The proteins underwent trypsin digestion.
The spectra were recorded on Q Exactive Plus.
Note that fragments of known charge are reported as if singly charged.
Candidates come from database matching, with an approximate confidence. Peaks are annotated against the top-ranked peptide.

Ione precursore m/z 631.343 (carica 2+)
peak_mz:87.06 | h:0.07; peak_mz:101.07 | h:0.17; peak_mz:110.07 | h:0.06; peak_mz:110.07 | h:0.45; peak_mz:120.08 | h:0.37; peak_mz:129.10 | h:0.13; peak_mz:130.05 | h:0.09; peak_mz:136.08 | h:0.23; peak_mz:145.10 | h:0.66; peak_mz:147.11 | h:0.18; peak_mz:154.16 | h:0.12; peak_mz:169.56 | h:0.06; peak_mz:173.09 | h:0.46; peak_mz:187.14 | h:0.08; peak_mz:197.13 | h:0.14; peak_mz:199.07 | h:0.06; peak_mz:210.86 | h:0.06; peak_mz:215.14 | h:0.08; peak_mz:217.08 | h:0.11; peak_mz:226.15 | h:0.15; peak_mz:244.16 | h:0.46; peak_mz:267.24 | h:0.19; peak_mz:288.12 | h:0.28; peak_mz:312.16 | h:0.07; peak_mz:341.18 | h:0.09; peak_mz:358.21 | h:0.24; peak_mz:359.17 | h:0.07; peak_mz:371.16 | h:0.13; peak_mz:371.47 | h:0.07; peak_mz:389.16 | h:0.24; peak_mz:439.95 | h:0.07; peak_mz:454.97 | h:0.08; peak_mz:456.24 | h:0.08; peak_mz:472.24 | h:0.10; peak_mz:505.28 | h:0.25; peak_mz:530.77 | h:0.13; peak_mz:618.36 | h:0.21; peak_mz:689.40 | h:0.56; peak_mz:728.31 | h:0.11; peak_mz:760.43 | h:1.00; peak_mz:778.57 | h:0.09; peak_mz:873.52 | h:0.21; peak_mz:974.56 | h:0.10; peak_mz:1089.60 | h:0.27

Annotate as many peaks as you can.
m/z 87.06: immonium N
m/z 120.08: immonium F
m/z 129.10: y1-H2O
m/z 145.10: a2
m/z 147.11: y1
m/z 173.09: b2
m/z 187.14: internal TL-CO
m/z 197.13: internal TL-H2O
m/z 199.07: internal DT-H2O
m/z 215.14: internal TL
m/z 217.08: internal DT
m/z 226.15: y2-H2O
m/z 244.16: y2
m/z 288.12: b3
m/z 341.18: y3-NH3
m/z 358.21: y3
m/z 359.17: internal FNP
m/z 371.16: b4-H2O
m/z 389.16: b4
m/z 505.28: y4
m/z 618.36: y5
m/z 689.40: y6
m/z 760.43: y7
m/z 873.52: y8
m/z 974.56: y9
m/z 1089.60: y10

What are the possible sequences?
- TADTLAALFNPK (confidence 0.99)

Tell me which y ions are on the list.
y1, y2, y3, y4, y5, y6, y7, y8, y9 and y10.